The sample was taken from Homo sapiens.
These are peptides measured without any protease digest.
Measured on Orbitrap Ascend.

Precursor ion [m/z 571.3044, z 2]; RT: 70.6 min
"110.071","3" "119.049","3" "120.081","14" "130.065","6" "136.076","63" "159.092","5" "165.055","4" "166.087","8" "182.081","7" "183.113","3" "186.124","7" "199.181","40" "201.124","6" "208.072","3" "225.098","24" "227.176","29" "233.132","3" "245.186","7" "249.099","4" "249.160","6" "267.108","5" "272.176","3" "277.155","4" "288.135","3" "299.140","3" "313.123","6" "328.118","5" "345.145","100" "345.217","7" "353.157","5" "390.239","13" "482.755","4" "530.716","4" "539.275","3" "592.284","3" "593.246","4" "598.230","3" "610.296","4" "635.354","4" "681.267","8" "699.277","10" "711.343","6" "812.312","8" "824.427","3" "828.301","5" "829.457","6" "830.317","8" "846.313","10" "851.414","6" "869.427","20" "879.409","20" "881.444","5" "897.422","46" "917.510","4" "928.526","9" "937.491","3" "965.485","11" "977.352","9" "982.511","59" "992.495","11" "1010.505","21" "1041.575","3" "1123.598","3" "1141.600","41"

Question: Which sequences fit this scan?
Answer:
1. SHQKETWIL (confident)

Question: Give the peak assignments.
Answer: 245.186 = y2; 917.510 = y7; 225.098 = b2; 353.157 = b3; 610.296 = b5; 711.343 = b6; 897.422 = b7; 1010.505 = b8; 227.176 = y2-18; 592.284 = b5-18; 879.409 = b7-18; 992.495 = b8-18; 869.427 = a7; 982.511 = a8; 1141.600 = prec; 110.071 = immonium H; 159.092 = immonium W
Likely co-fragmented peptide: EHAMETMM[+15.9949]F (2+), giving 166.087 = y1; 267.108 = b2; 313.123 = y2; 598.230 = b5; 699.277 = b6; 830.317 = b7; 977.352 = b8